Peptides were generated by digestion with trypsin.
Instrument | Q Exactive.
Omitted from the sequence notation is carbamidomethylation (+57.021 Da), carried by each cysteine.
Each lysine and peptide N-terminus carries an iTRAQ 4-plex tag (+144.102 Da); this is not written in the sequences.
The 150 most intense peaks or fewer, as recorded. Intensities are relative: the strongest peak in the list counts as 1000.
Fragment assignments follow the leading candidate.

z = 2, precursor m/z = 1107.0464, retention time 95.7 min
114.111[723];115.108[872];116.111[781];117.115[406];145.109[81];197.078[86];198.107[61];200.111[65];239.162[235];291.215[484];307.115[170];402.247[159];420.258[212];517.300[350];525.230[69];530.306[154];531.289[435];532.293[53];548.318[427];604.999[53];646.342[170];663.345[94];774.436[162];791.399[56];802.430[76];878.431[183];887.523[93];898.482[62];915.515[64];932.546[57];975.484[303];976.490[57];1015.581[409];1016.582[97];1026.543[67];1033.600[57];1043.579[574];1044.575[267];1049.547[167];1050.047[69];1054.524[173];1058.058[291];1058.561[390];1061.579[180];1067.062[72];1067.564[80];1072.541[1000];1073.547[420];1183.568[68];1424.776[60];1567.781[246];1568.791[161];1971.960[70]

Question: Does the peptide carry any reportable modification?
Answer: Yes - phosphorylation on S3.

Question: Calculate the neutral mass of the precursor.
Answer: 2212.078 Da. Working: subtract the proton mass 1.00728 from the m/z, then multiply by 2.

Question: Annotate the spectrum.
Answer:
291.215	y1 +K
420.258	y2 +E
548.318	y3 +Q
663.345	y4 +D
791.399	y5 +Q
878.431	y6 +S
975.484	y7 +P
1072.541	y8 +P
402.247	y2-H2O
530.306	y3-H2O
531.289	y3-NH3
1054.524	y8-H2O
1183.568	y9-NH3
517.300	b3-H3PO4
646.342	b4-H3PO4
802.430	b6-H3PO4
915.515	b7-H3PO4
1043.579	b8-H3PO4
1567.781	b13-H3PO4
1058.058	precursor-H3PO4^2+
525.230	PPSQD internal
145.109	tag ion
114.111	reporter
115.108	reporter
116.111	reporter
117.115	reporter
532.293	y3-NH3 M+1
976.490	y7 M+1
1044.575	b8-H3PO4 M+1
1058.561	precursor-H3PO4^2+ M+1
1073.547	y8 M+1
1568.791	b13-H3PO4 M+1

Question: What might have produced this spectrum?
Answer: RFS[Phospho]EGVLQPPSQDQEK - near certain, 99%